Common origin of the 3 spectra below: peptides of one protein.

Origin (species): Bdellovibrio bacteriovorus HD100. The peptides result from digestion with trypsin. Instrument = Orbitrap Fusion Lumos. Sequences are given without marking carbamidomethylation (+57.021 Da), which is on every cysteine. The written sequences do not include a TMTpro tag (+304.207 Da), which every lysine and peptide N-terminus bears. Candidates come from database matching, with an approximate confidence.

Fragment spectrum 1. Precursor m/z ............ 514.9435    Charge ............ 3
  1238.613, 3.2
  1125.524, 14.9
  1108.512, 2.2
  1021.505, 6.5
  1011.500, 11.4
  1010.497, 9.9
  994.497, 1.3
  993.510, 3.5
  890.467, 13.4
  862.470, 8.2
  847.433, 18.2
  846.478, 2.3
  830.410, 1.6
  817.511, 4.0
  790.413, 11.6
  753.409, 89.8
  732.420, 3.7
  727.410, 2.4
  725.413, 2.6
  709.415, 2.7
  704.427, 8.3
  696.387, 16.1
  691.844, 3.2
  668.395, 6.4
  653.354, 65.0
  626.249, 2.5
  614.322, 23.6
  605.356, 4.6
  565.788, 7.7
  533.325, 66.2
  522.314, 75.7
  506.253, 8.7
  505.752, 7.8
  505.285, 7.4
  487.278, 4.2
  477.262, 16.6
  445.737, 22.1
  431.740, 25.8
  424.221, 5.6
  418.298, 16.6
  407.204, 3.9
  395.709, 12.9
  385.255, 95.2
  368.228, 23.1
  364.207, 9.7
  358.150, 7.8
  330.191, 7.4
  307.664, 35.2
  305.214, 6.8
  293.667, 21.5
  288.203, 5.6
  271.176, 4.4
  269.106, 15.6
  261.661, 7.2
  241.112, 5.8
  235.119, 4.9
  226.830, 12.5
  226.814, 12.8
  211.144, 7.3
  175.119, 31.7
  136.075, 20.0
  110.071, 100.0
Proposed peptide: LDYGHMHPIR
How sure: 0.99
Fragment assignments:
175.119	y1
288.203	y2
385.255	y3
522.314	y4
261.661	y4^2
653.354	y5
790.413	y6
395.709	y6^2
847.433	y7
424.221	y7^2
1010.497	y8
505.752	y8^2
1125.524	y9
418.298	b1
533.325	b2
696.387	b3
753.409	b4
890.467	b5
445.737	b5^2
1021.505	b6
271.176	y2-NH3
368.228	y3-NH3
505.285	y4-NH3
830.410	y7-NH3
668.395	a3
725.413	a4
862.470	a5
993.510	a6
211.144	internal PI
235.119	internal HP
241.112	internal HM-CO
269.106	internal HM
358.150	internal YGH
110.071	immonium H
136.075	immonium Y
305.214	tag ion
506.253	y8^2 iso1
1011.500	y8 iso1

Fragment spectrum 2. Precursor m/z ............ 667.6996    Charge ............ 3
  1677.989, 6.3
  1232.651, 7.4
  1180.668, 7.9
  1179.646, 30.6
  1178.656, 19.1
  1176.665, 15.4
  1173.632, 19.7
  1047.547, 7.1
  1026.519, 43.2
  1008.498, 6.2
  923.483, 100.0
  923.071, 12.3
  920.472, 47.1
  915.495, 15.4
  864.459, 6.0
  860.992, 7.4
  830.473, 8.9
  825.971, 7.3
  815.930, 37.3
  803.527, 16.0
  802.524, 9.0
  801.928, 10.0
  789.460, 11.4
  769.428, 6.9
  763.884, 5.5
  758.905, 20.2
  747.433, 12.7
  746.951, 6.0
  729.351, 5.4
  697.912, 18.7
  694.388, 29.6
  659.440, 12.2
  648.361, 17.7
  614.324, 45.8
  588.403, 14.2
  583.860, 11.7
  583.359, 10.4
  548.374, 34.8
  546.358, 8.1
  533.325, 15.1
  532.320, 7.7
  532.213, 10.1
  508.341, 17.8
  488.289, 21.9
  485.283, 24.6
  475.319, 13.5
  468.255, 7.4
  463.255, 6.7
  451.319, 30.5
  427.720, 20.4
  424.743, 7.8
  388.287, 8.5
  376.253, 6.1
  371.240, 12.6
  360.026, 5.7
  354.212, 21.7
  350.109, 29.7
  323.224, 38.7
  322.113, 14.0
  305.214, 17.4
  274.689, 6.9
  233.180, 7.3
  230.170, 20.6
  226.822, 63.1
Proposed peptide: GLLACRPSLDENPVR
How sure: 0.99
Fragment assignments:
371.240	y3
485.283	y4
614.324	y5
729.351	y6
1026.519	y9
763.884	y13^2
475.319	b2
588.403	b3
659.440	b4
488.289	b6^2
694.388	b10^2
758.905	b11^2
815.930	b12^2
864.459	b13^2
354.212	y3-NH3
468.255	y4-NH3
305.214	tag ion

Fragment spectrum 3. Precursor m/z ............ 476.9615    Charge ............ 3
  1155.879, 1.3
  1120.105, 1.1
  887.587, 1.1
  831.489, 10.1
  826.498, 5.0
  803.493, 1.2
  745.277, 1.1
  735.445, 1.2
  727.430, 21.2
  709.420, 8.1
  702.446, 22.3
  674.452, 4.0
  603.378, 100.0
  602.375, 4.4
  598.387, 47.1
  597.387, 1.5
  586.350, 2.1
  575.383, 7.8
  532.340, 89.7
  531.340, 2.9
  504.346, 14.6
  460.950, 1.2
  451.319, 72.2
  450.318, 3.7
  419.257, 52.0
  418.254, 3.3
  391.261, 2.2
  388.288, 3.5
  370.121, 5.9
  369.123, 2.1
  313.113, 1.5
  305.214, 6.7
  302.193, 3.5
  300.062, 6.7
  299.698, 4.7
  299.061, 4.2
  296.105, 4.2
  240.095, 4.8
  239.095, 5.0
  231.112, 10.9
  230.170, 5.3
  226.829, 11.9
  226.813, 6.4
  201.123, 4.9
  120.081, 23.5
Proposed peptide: NLAVEFK
How sure: 0.99
Fragment assignments:
451.319	y1
598.387	y2
299.698	y2^2
727.430	y3
826.498	y4
419.257	b1
532.340	b2
603.378	b3
702.446	b4
831.489	b5
709.420	y3-H2O
586.350	b3-NH3
391.261	a1
504.346	a2
575.383	a3
674.452	a4
803.493	a5
120.081	immonium F
305.214	tag ion

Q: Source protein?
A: ABC-type dipeptide transport system, ATPase component (dppD, Q6MNM5).

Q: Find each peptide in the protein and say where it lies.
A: NLAVEFK (11-17), GLLACRPSLDENPVR (255-269), LDYGHMHPIR (382-391).

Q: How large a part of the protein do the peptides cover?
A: Coverage: 32 of 569 residues, 6%.